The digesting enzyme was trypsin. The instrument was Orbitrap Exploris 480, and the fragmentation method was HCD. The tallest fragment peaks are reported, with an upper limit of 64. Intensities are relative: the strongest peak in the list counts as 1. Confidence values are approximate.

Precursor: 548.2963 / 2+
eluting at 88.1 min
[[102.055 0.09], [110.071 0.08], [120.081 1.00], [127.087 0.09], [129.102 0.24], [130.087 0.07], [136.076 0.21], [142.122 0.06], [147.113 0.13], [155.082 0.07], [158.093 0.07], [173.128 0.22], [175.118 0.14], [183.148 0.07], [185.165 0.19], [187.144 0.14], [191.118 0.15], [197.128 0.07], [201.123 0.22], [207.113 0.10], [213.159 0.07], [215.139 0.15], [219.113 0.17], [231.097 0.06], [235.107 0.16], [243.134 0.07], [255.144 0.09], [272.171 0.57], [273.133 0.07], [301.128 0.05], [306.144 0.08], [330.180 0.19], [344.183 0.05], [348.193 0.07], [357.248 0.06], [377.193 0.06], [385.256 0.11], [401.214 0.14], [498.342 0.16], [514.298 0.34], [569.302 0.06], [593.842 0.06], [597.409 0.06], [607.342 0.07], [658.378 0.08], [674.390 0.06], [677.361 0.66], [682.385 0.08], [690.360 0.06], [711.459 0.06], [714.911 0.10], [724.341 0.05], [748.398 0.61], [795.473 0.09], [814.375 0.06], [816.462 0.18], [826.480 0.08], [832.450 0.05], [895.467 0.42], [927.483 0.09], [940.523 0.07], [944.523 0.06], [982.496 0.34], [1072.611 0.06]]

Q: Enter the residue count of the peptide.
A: Residue count: 9.

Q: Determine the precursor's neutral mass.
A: Taking the proton mass 1.00728 off the m/z and then multiplying by 2 gives 1094.578 Da.

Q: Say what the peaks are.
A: 175.12 y1+ | 272.17 y2+ | 401.21 y3+ | 514.30 y4+ | 677.36 y5+ | 748.40 y6+ | 895.47 y7+ | 982.50 y8+ | 201.12 b2+ | 348.19 b3+ | 158.09 y1-NH3+ | 255.14 y2-NH3+ | 330.18 b3-H2O+ | 173.13 a2+ | 191.12 int. FA-CO | 207.11 int. SF-CO | 219.11 int. FA | 235.11 int. SF | 243.13 int. IE | 306.14 int. SFA | 102.06 immonium E | 120.08 immonium F | 136.08 immonium Y

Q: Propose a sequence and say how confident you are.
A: LSFAYIEPR, very strong
Looks chimeric with: LTELLKQPQFSPLK (3+, m/z 547.99): 147.11 y1+ | 215.14 b2+ | 344.18 b3+ | 357.25 y3+ | 816.46 y7+ | 944.52 y8+ | 1072.61 y9+